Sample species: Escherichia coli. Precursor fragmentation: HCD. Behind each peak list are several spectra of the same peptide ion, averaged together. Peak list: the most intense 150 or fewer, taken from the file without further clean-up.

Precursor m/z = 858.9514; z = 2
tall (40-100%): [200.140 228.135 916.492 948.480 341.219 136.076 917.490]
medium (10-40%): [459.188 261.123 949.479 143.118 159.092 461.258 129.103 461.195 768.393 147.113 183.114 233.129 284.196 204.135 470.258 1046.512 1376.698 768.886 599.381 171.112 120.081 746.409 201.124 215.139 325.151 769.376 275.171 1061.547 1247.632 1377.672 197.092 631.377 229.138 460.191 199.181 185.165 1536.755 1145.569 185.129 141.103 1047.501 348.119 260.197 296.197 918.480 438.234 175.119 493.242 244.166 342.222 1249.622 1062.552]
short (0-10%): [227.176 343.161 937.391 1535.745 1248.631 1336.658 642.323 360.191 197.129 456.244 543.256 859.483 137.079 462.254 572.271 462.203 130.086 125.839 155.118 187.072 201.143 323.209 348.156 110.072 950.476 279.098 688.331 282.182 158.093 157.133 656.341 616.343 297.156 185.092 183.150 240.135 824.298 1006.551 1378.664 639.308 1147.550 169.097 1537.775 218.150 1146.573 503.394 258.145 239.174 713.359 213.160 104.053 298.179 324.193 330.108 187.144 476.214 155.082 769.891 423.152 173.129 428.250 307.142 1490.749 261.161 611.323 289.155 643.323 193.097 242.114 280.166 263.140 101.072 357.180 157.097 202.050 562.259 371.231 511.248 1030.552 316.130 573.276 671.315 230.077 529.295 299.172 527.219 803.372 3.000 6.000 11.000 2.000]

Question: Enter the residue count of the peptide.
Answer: Its length is 15 residues.

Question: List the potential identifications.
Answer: NLIEWL[+31.9898]PGSTIWAGK
Confidence: almost certain, 99%

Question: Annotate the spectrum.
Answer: 129.103 y1-H2O, 130.086 y1-NH3, 147.113 y1, 159.092 imm. W, 200.140 a2, 201.143 a2 13C, 204.135 y2, 228.135 b2, 229.138 b2 13C, 242.114 int PGS, 258.145 y3-NH3, 275.171 y3, 323.209 b3-H2O, 324.193 b3-NH3, 341.219 b3, 342.222 b3 13C, 343.161 int PGST, 456.244 int PGSTI, 461.258 y4, 462.254 y4 13C, 470.258 b4, 639.308 b5-NH3, 642.323 int PGSTIW, 643.323 int PGSTIW 13C, 656.341 b5, 916.492 y9, 917.490 y9 13C, 918.480 y9 13C2, 1247.632 y11, 1248.631 y11 13C, 1249.622 y11 13C2, 1376.698 y12

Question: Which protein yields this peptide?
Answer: Maltoporin (lamB, P02943), residues 115 to 129.

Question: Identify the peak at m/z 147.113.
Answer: Peak m/z 147.113 -> y1: the last residue (K), charge 1+.

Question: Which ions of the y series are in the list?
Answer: y1, y2, y3, y4, y9, y11 and y12.

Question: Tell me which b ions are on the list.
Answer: b2, b3, b4 and b5.